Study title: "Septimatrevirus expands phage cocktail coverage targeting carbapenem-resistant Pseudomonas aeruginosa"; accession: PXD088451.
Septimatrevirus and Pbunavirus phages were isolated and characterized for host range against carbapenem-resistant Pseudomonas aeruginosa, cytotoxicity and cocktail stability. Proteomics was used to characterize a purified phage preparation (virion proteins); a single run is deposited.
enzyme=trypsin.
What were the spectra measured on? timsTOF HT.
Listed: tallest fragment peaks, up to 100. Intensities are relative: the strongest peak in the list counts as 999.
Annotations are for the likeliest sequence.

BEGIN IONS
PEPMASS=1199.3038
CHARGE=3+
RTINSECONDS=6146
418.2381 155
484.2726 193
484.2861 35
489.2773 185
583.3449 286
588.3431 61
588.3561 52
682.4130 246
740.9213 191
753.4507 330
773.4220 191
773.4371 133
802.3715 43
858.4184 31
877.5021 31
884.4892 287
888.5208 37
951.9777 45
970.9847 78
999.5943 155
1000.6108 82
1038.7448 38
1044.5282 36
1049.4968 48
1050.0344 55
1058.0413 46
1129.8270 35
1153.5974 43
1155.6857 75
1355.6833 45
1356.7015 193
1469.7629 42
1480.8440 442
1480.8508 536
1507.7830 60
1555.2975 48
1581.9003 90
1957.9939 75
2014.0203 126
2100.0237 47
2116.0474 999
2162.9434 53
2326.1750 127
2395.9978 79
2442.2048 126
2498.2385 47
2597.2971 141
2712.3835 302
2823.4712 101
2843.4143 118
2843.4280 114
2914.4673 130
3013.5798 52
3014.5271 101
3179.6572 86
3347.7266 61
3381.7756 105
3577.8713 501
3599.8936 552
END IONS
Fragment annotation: y4 418.2381 | y5 489.2773 | y6 588.3431 | y8 773.4220 | y10 999.5943 | y12 1155.6857 | y15 1480.8508 | y15++ 740.9213 | y16 1581.9003 | y20 2014.0203 | y21++ 1058.0413 | y27 2712.3835 | y27++ 1356.7015 | y28 2843.4280 | y29 2914.4673 | y30 3013.5798 | y34 3381.7756 | b5 484.2726 | b6 583.3449 | b7 682.4130 | b8 753.4507 | b9 884.4892 | b12 1153.5974 | b19 1957.9939 | b21 2116.0474 | b23 2326.1750 | b25 2498.2385 | b26 2597.2971 | b27++ 1355.6833 | b28 2823.4712 | b19-NH3++ 970.9847 | b34-NH3 3347.7266
Proposed peptide: DVVGLVVAMPDGSKITC[Carbamidomethyl]TNGTPIDGVLINAVASVGR
Certainty: confident
Modified residues: carbamidomethylation on C17
Molecular formula: C154H263N43O51S2
Calculated monoisotopic mass: 3594.8750 Da
Share of listed intensity explained: 66%
Backbone bonds with an ion: 21 of 35